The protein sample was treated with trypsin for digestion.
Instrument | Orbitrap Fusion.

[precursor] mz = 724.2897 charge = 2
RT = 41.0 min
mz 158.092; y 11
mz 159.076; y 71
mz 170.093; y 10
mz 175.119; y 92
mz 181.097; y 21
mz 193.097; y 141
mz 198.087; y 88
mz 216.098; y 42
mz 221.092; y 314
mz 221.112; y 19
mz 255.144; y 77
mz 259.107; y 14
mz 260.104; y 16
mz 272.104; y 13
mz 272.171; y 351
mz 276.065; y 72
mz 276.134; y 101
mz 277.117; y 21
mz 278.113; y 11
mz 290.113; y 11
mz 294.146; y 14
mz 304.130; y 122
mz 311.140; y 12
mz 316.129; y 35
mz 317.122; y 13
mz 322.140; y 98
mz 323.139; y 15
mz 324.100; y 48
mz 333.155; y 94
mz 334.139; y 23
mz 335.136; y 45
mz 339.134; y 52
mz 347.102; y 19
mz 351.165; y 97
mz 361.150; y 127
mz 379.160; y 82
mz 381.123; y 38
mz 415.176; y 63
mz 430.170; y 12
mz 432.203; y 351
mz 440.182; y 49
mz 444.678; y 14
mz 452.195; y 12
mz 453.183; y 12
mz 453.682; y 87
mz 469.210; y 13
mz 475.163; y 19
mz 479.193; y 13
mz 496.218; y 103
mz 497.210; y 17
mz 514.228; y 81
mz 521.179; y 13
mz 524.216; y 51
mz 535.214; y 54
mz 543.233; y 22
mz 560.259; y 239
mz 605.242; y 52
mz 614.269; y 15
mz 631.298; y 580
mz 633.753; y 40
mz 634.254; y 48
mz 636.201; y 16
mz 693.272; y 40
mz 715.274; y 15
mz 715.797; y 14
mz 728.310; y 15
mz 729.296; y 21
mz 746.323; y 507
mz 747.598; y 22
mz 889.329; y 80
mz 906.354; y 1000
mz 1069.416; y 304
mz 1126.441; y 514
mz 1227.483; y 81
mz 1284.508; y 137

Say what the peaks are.
175.119 is y1, 272.171 is y2, 432.203 is y3, 560.259 is y4, 631.298 is y5, 746.323 is y6, 906.354 is y7, 453.682 is y7²⁺, 1069.416 is y8, 535.214 is y8²⁺, 1126.441 is y9, 1227.483 is y10, 1284.508 is y11, 221.092 is b2, 322.140 is b3, 379.160 is b4, 158.092 is y1-NH3, 255.144 is y2-NH3, 415.176 is y3-NH3, 543.233 is y4-NH3, 614.269 is y5-NH3, 728.310 is y6-H2O, 729.296 is y6-NH3, 889.329 is y7-NH3, 444.678 is y7-H2O²⁺, 605.242 is y10-H2O²⁺, 633.753 is y11-H2O²⁺, 304.130 is b3-H2O, 361.150 is b4-H2O, 524.216 is b5-H2O, 193.097 is a2, 294.146 is a3, 351.165 is a4, 159.076 is internal-GT, 198.087 is internal-GTG-H2O, 216.098 is internal-GTG, 276.065 is internal-C[Carbamidomethyl]D, 324.100 is internal-YC[Carbamidomethyl], 347.102 is internal-C[Carbamidomethyl]DA, 381.123 is internal-GYC[Carbamidomethyl], 475.163 is internal-C[Carbamidomethyl]DAQ, 634.254 is y11-H2O²⁺ iso1

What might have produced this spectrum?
{"YGTGYC[Carbamidomethyl]DAQC[Carbamidomethyl]PR": "99%"}

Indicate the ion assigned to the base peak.
m/z 906.354 is assigned as y7, that is, the last 7 residues (CDAQCPR), charge 1+.

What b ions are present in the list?
b2, b3 and b4.

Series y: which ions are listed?
y1, y2, y3, y4, y5, y6, y7, y8, y9, y10 and y11.

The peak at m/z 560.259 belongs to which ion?
That's y4 at m/z 560.259, in other words the last 4 residues (QCPR), charge 1+.